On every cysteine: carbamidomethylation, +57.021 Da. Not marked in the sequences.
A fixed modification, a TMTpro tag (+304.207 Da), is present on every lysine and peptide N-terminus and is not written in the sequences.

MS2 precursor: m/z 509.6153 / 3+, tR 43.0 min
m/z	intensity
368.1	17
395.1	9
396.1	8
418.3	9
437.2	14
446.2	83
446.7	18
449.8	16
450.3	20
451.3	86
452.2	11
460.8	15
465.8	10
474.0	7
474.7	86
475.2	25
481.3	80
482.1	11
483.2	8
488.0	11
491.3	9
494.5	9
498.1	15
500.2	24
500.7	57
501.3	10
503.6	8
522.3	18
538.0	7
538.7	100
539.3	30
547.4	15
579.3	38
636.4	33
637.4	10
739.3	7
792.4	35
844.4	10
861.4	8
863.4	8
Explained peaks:
368.1,y5^2
437.2,b6-18^2
446.2,b6^2
451.3,y1
452.2,y1 iso1
465.8,b7-18^2
474.7,b7^2
522.3,y2
538.7,b9^2
579.3,y3
636.4,y4
637.4,y4 iso1
792.4,b5
Peptide call: GDDAEVGGAK, 99%
PTMs: only the fixed ones | Elemental formula: C52[13C]14H109N13[15N]4O23 | Monoisotopic mass: 1525.8233 Da | Mass error: +0.5 ppm | Bonds covered: 5 of 9 | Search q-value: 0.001

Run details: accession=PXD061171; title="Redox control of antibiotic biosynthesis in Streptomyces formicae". The specimen is from Streptomyces formicae. Sample details: material: whole-cell biomass; medium: SFM agar; time: 5 days growth. The digest was prepared with trypsin. Instrument: Orbitrap Eclipse; fragmentation: CID. Expect fragment mass errors of up to 0.5 m/z.